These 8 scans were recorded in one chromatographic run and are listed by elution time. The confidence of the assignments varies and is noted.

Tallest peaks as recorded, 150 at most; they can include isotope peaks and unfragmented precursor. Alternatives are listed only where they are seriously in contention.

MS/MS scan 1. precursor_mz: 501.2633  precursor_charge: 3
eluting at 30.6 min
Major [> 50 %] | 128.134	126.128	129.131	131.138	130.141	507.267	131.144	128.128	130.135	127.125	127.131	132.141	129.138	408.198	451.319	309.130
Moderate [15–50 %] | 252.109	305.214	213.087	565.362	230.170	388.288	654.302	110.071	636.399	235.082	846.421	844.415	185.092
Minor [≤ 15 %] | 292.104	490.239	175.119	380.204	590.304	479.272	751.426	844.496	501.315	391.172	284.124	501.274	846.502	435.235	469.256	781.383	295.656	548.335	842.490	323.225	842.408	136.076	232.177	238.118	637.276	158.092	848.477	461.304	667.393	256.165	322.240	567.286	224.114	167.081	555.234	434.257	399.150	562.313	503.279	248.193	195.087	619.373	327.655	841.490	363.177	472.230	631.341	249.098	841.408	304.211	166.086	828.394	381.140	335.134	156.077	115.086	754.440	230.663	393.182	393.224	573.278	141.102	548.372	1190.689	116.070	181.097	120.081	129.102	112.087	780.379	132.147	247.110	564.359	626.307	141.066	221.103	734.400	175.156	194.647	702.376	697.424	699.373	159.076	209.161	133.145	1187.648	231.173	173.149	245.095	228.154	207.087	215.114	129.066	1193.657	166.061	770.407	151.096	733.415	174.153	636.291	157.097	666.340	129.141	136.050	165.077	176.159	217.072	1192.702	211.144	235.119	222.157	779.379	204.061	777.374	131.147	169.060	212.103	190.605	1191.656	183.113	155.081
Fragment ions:
451.319 y1
565.362 y2
636.399 y3
751.426 y4
848.477 y5
1193.657 y8
252.109 b2
309.130 b3
408.198 b4
507.267 b5
654.302 b6
327.655 b6^2
548.335 y2-NH3
619.373 y3-NH3
733.415 y4-H2O
734.400 y4-NH3
235.082 b2-NH3
292.104 b3-NH3
391.172 b4-NH3
490.239 b5-NH3
590.304 b6-CH4SO
636.291 b6-H2O
637.276 b6-NH3
224.114 a2
380.204 a4
479.272 a5
626.307 a6
129.102 int GV-CO
157.097 int GV
185.092 int PD-CO
195.087 int HG
213.087 int PD
245.095 int M(+15.99)P
247.110 int VM(+15.99)
256.165 int GVV
284.124 int PDA
393.224 int HGVV
110.071 H immonium
305.214 tag ion
126.128 reporter
127.125 reporter
127.131 reporter
128.128 reporter
128.134 reporter
129.131 reporter
129.138 reporter
129.141 reporter
130.135 reporter
130.141 reporter
131.138 reporter
131.144 reporter
131.147 reporter
132.141 reporter
132.147 reporter
133.145 reporter
Best hit: NHGVVM(+15.99)PDANK(+304.21)
Confidence: near certain
Explained intensity: 80%
Protein match: Methylmalonate-semialdehyde/malonate-semialdehyde dehydrogenase [acylating], mitochondrial (Aldh6a1, Q9EQ20)
Protein's organism: Mus musculus
Neutral mass: 1500.768 Da

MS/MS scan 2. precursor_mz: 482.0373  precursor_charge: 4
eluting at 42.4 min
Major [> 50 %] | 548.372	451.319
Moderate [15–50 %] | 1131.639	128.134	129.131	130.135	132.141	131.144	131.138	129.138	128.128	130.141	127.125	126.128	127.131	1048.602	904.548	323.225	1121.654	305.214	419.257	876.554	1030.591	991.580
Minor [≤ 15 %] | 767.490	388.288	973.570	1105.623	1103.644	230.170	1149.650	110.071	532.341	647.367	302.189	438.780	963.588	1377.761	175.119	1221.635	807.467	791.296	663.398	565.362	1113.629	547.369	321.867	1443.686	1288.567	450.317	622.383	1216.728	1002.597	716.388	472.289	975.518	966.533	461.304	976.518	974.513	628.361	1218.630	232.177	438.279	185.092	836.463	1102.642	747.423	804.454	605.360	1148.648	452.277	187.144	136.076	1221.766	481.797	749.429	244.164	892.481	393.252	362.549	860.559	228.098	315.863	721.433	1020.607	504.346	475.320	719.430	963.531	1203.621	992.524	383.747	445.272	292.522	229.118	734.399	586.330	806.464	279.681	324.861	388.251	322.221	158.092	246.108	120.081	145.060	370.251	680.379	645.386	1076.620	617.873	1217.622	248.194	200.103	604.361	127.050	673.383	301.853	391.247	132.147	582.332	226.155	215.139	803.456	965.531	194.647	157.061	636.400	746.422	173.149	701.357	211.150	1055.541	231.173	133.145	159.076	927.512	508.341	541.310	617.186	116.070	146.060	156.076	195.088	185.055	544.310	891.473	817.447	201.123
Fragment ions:
451.319 y1
548.372 y2
388.251 y4^2
904.548 y5
419.257 b1
680.379 b3
836.463 b4
1020.607 b6
1149.650 b7
645.386 y3-NH3
1002.597 b6-H2O
1131.639 b7-H2O
120.081 F immonium
305.214 tag ion
126.128 reporter
127.125 reporter
127.131 reporter
128.128 reporter
128.134 reporter
129.131 reporter
129.138 reporter
130.135 reporter
130.141 reporter
131.138 reporter
131.144 reporter
132.141 reporter
132.147 reporter
133.145 reporter
Best hit: (+304.21)-NFNRALELNPK(+304.21) picked at isotope +1
Confidence: near certain
Explained intensity: 60%
Protein match: Protein O-mannosyl-transferase TMTC3 (Tmtc3, Q8BRH0)
Protein's organism: Mus musculus
Neutral mass: 1924.120 Da (M+1 peak)

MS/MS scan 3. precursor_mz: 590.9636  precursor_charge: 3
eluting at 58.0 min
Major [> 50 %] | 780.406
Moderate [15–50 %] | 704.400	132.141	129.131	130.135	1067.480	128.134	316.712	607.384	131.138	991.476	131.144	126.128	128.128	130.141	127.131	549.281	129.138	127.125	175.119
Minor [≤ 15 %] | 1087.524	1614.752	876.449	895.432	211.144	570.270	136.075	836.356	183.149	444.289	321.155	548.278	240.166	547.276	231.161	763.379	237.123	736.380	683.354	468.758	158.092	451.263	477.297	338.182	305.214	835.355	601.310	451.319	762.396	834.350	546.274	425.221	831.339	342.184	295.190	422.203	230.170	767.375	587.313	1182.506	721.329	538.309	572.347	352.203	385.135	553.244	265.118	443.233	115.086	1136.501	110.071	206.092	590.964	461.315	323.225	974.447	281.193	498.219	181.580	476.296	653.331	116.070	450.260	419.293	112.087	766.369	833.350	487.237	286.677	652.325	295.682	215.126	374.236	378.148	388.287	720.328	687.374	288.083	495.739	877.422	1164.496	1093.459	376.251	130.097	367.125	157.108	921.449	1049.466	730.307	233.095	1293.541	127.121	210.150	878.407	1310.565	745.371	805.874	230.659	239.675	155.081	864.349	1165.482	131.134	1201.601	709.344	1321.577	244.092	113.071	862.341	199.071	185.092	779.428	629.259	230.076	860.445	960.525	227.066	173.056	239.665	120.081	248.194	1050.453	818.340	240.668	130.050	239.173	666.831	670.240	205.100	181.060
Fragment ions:
175.119 y1
338.182 y2
570.270 y4
683.354 y5
342.184 y5^2
780.406 y6
895.432 y7
1067.480 y9
1182.506 y10
1310.565 y11
461.315 b1
231.161 b1^2
295.190 b2^2
704.400 b3
876.449 b5
991.476 b6
1201.601 b8
601.310 b8^2
666.831 b9^2
157.108 y1-H2O
158.092 y1-NH3
321.155 y2-NH3
422.203 y3-NH3
553.244 y4-NH3
762.396 y6-H2O
763.379 y6-NH3
877.422 y7-H2O
878.407 y7-NH3
1049.466 y9-H2O
1050.453 y9-NH3
1164.496 y10-H2O
1165.482 y10-NH3
1293.541 y11-NH3
572.347 b2-NH3
286.677 b2-NH3^2
687.374 b3-NH3
974.447 b6-NH3
487.237 b6-H2O^2
590.964 precursor^3
173.056 int N(+0.98)G
183.149 int PL-CO
205.100 int MT-CO
211.144 int PL
233.095 int MT
237.123 int TY-CO
244.092 int QN(+0.98)
265.118 int TY
288.083 int N(+0.98)GD
385.135 int GDDP
443.233 int PLMT
112.087 R-NH3 immonium
136.075 Y immonium
305.214 tag ion
126.128 reporter
127.121 reporter
127.125 reporter
127.131 reporter
128.128 reporter
128.134 reporter
129.131 reporter
129.138 reporter
130.135 reporter
130.141 reporter
131.134 reporter
131.138 reporter
131.144 reporter
132.141 reporter
Best hit: (+304.21)-RQN(+0.98)GDDPLMTYR
Confidence: near certain
Explained intensity: 71%
Protein match: Prelamin-A/C (Lmna, P48678)
Protein's organism: Mus musculus
Neutral mass: 1769.869 Da

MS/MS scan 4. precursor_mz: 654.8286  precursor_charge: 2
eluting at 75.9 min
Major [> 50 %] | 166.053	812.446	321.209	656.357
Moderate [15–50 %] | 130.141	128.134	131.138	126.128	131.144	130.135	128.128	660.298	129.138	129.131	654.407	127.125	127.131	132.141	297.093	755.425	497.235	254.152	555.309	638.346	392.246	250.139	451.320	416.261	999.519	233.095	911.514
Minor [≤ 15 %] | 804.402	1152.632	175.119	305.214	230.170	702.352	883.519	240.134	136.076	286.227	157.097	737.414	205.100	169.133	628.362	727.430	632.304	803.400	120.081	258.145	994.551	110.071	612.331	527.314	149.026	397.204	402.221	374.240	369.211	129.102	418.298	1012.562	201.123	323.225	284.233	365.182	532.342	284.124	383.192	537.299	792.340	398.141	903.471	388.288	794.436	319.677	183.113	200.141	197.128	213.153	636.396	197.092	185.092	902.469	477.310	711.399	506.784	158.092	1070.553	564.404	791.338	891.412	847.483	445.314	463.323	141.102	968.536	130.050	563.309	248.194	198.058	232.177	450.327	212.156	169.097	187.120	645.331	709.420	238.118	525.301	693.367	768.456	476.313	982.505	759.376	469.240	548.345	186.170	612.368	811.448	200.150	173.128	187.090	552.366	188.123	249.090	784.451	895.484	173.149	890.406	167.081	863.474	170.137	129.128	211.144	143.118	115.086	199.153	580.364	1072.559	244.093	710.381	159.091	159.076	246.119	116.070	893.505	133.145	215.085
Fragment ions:
166.053 y1
297.093 y2
398.141 y3
392.246 b1
555.309 b2
755.425 b4
812.446 b5
911.514 b6
1012.562 b7
233.095 y2-CH4SO
537.299 b2-H2O
638.346 b3-H2O
737.414 b4-H2O
794.436 b5-H2O
893.505 b6-H2O
994.551 b7-H2O
527.314 a2
628.362 a3
727.430 a4
784.451 a5
883.519 a6
240.134 int TVG-H2O
258.145 int TVG
136.076 Y immonium
305.214 tag ion
126.128 reporter
127.125 reporter
127.131 reporter
128.128 reporter
128.134 reporter
129.128 reporter
129.131 reporter
129.138 reporter
130.135 reporter
130.141 reporter
131.138 reporter
131.144 reporter
132.141 reporter
133.145 reporter
Best hit: (+304.21)-SYTVGVTMM(+15.99)
Confidence: near certain
Explained intensity: 56%
Protein match: Serpin H1 (Serpinh1, P19324)
Protein's organism: Mus musculus
Neutral mass: 1307.643 Da

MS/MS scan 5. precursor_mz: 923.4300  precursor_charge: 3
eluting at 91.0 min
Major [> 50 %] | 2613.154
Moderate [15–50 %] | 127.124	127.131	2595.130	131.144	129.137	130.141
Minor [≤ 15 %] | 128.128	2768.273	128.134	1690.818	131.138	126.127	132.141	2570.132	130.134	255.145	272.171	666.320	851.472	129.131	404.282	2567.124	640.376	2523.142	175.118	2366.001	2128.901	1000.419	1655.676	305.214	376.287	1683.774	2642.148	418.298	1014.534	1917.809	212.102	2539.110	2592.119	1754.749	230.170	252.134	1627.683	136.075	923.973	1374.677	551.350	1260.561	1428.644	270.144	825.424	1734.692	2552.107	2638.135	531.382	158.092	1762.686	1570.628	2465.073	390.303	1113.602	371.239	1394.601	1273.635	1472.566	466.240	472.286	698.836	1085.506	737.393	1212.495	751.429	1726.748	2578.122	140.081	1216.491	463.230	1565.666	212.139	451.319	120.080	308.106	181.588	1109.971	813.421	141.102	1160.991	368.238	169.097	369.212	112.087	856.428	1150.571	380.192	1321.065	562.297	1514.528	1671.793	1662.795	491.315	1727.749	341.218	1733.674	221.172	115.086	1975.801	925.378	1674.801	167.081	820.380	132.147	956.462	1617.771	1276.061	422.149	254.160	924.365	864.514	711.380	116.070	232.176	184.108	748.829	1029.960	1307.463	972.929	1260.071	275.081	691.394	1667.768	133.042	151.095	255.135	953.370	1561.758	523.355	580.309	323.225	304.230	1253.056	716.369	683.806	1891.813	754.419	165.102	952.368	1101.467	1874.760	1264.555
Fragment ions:
175.118 y1
272.171 y2
371.239 y3
472.286 y4
640.376 y6
754.419 y7
851.472 y8
1014.534 y9
1113.602 y10
1273.635 y11
1374.677 y12
1683.774 y15
404.282 b1
551.350 b2
711.380 b3
825.424 b4
956.462 b5
1085.506 b6
1394.601 b9
1655.676 b11
1754.749 b12
1917.809 b13
2128.901 b15
158.092 y1-NH3
254.160 y2-H2O
255.145 y2-NH3
737.393 y7-NH3
376.287 a1
523.355 a2
1627.683 a11
1726.748 a12
2768.273 precursor
252.134 int PAT-H2O
270.144 int PAT
369.212 int PATV
380.192 int PNPA
422.149 int FC(+57.02)N
580.309 int PNPATV
112.087 R-NH3 immonium
120.080 F immonium
133.042 C(cam) immonium
136.075 Y immonium
305.214 tag ion
126.127 reporter
127.124 reporter
127.131 reporter
128.128 reporter
128.134 reporter
129.131 reporter
129.137 reporter
130.134 reporter
130.141 reporter
131.138 reporter
131.144 reporter
132.141 reporter
132.147 reporter
1727.749 a12+i
Best hit: (+304.21)-VFC(+57.02)NMETGETC(+57.02)VYPNPATVPR with a sodium ion in place of a proton (+21.982 Da) (unlocalised)
Confidence: very likely
Protein match: Collagen alpha-1(II) chain (Col2a1, P28481)
Protein's organism: Mus musculus
Neutral mass: 2767.268 Da

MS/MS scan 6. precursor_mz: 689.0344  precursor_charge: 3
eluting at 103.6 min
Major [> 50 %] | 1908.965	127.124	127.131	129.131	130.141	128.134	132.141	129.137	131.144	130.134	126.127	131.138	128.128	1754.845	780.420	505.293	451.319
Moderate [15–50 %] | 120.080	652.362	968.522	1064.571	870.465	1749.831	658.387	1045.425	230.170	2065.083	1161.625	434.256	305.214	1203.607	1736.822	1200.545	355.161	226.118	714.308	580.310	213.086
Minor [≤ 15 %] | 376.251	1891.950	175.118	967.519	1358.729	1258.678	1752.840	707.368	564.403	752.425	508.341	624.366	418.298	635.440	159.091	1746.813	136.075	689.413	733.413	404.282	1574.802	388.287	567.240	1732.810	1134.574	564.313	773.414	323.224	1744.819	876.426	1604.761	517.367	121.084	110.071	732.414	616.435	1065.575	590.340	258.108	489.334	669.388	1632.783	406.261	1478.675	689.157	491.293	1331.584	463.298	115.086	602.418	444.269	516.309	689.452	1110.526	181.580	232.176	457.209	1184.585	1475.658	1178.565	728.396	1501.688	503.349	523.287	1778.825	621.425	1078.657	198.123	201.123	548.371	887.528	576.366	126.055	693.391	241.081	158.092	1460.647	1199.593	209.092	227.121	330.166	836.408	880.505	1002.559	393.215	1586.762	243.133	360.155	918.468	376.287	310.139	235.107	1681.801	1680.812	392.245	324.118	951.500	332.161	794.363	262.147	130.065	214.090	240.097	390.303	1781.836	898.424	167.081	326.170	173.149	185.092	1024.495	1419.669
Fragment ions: no ion series assigned
Best hit: unassigned
Neutral mass: 2064.081 Da

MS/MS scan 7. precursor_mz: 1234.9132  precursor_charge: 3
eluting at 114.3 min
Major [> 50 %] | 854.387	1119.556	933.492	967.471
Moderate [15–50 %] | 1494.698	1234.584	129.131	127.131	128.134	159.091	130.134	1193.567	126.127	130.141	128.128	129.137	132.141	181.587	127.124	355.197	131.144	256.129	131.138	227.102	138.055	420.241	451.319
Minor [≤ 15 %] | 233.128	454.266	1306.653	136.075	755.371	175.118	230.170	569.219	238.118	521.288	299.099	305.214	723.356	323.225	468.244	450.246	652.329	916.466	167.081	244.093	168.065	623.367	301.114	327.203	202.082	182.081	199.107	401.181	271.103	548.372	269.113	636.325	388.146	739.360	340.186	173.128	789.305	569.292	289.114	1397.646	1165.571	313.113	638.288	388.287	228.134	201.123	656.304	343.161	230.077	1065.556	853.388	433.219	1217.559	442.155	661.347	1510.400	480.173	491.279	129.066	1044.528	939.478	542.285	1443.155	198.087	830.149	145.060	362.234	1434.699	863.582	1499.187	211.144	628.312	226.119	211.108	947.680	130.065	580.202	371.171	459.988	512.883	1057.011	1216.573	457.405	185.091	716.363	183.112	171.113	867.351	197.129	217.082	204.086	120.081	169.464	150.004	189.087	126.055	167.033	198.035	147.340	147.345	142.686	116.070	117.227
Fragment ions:
175.118 y1
450.246 y3
636.325 y4
723.356 y5
933.492 y7
1119.556 y9
1397.646 y11
1494.698 y12
420.241 b1
521.288 b2
652.329 b3
739.360 b4
854.387 b5
967.471 b6
1193.567 b8
1306.653 b9
1434.699 b10
433.219 y3-NH3
916.466 y7-NH3
1044.528 y8-H2O
1216.573 y10-H2O
1217.559 y10-NH3
939.478 a6
1165.571 a8
129.066 int GA
173.128 int LS-CO
183.112 int LS-H2O
189.087 int SE-CO
199.107 int PE-CO
201.123 int LS
202.082 int SN
211.144 int LP
217.082 int SE
227.102 int PE
271.103 int SNS-H2O
289.114 int SNS
340.186 int LPE
468.244 int PEIQ
120.081 F immonium
136.075 Y immonium
159.091 W immonium
305.214 tag ion
126.127 reporter
127.124 reporter
127.131 reporter
128.128 reporter
128.134 reporter
129.131 reporter
129.137 reporter
130.134 reporter
130.141 reporter
131.138 reporter
131.144 reporter
132.141 reporter
Best hit: (+304.21)-DTMSDLPEIQNGASNSEIPYN(+0.98)GEPLSWFQR picked at isotope +2
Confidence: very likely
Explained intensity: 65%
Protein match: DNA (cytosine-5)-methyltransferase 1 (Dnmt1, P13864)
Protein's organism: Mus musculus
Neutral mass: 3701.718 Da (M+2 peak)

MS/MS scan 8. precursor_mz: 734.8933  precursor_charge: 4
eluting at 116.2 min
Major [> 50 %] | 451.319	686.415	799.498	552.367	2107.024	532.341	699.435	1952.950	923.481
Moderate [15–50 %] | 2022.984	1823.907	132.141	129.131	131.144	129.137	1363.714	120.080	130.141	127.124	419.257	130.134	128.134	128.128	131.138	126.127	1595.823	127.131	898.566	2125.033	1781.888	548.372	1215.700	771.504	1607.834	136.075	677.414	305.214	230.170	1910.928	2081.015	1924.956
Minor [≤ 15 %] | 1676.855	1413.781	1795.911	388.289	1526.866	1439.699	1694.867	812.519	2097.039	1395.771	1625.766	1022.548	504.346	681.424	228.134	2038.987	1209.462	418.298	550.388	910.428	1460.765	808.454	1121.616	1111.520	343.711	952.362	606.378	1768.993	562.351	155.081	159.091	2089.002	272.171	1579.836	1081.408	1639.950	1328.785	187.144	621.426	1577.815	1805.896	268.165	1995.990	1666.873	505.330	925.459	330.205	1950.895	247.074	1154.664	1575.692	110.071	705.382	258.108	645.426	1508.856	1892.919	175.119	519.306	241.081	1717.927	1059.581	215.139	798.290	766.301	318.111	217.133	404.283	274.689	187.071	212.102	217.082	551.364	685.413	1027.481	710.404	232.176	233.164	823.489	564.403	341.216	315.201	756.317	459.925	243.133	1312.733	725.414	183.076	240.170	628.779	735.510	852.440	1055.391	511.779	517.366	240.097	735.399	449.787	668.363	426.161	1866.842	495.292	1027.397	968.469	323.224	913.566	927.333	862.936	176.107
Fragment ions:
451.319 y1
552.367 y2
699.435 y3
812.519 y4
913.566 y5
862.936 y12^2
1781.888 y13
1910.928 y14
2038.987 y15
419.257 b1
532.341 b2
686.415 b4
799.498 b5
898.566 b6
1363.714 b10
1460.765 b11
1607.834 b12
1694.867 b13
1823.907 b14
1952.950 b15
2125.033 b17
681.424 y3-H2O
341.216 y3-H2O^2
1892.919 y14-H2O
1676.855 b13-H2O
1805.896 b14-H2O
2107.024 b17-H2O
504.346 a2
771.504 a5
1579.836 a12
1666.873 a13
1795.911 a14
1924.956 a15
2097.039 a17
155.081 int PG
187.071 int EG
187.144 int TL-CO
215.139 int TL
217.082 int SE
228.134 int VQ
240.097 int QE-H2O
258.108 int QE
268.165 int LPG
495.292 int PGLVQ
120.080 F immonium
305.214 tag ion
126.127 reporter
127.124 reporter
127.131 reporter
128.128 reporter
128.134 reporter
129.131 reporter
129.137 reporter
130.134 reporter
130.141 reporter
131.138 reporter
131.144 reporter
132.141 reporter
Best hit: (+304.21)-NLPGLVQEGEPFSEEATLFTK(+304.21) and a sodium ion in place of a proton (+21.982 Da), position not fixed by the fragments
Confidence: very likely
Protein match: Staphylococcal nuclease domain-containing protein 1 (Snd1, Q78PY7)
Protein's organism: Mus musculus
Neutral mass: 2935.544 Da

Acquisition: The specimen is from Mus musculus. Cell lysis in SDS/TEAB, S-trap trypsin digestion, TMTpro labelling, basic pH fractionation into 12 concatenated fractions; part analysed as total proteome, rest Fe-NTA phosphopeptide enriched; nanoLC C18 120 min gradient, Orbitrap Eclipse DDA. Sample conditions: material: chondrocytes; extract: total protein (unenriched); fraction: 04. Proteins were proteolysed with trypsin.